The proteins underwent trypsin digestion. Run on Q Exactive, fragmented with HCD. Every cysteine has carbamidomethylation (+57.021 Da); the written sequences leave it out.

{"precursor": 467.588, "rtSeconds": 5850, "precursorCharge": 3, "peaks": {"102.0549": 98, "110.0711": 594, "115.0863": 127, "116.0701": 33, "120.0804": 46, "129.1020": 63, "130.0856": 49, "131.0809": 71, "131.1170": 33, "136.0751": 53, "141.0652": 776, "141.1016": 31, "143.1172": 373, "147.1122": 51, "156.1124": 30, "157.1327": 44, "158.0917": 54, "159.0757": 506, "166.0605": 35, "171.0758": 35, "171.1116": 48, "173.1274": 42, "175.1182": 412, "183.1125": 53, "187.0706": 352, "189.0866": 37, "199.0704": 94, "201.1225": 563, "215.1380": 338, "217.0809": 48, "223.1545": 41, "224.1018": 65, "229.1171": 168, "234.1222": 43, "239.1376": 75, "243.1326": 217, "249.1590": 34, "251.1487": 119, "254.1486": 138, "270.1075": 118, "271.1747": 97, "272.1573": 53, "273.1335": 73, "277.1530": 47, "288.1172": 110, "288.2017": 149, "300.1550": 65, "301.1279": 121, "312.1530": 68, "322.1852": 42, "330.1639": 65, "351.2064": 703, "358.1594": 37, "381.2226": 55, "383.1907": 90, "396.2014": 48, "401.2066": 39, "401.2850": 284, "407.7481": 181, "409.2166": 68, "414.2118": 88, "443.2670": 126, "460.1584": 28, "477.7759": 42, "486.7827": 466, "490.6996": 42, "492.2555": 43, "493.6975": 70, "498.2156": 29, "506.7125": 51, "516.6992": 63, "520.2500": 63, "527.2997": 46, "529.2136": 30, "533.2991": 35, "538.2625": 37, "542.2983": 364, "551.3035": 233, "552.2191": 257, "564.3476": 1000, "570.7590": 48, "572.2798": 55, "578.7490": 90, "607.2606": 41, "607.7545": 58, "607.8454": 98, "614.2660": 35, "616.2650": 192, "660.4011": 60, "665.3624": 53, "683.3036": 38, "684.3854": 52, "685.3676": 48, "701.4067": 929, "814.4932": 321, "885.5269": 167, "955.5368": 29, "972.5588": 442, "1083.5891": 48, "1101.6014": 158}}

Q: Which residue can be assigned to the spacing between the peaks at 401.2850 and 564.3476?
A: The two peaks differ by 163.0626; this matches tyrosine (Y), residue mass 163.0633.

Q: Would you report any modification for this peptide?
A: Modifications to report: none.

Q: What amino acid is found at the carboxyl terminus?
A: That is arginine (R).

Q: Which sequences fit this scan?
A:
1. ADLESALHYILR (0.99)

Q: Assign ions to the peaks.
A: y1 175.1182 | y2 288.2017 | y3 401.2850 | y4 564.3476 | y5 701.4067 | y5^2 351.2064 | y6 814.4932 | y6^2 407.7481 | y7 885.5269 | y7^2 443.2670 | y8 972.5588 | y8^2 486.7827 | y9 1101.6014 | y9^2 551.3035 | y10^2 607.8454 | y11^2 665.3624 | b2 187.0706 | b3 300.1550 | y1-NH3 158.0917 | y2-NH3 271.1747 | y5-NH3 684.3854 | y8-NH3 955.5368 | y8-H2O^2 477.7759 | y9-H2O 1083.5891 | y9-H2O^2 542.2983 | b5-H2O 498.2156 | a2 159.0757 | a3 272.1573 | internal ES-CO 189.0866 | internal ES-H2O 199.0704 | internal DL-CO 201.1225 | internal LE-CO 215.1380 | internal ES 217.0809 | internal LH-CO 223.1545 | internal DL 229.1171 | internal LE 243.1326 | internal YI-CO 249.1590 | internal LH 251.1487 | internal ESA-H2O 270.1075 | internal HY-CO 273.1335 | internal YI 277.1530 | internal ESA 288.1172 | internal HY 301.1279 | internal LES-H2O 312.1530 | internal ALH 322.1852 | internal LES 330.1639 | internal DLE 358.1594 | internal SALH 409.2166 | internal LHY 414.2118 | imm(E) 102.0549 | imm(H) 110.0711 | imm(Y) 136.0751

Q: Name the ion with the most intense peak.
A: It is y4 at m/z 564.3476: the last 4 residues (YILR), charge 1+.

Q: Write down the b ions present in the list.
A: b2 and b3.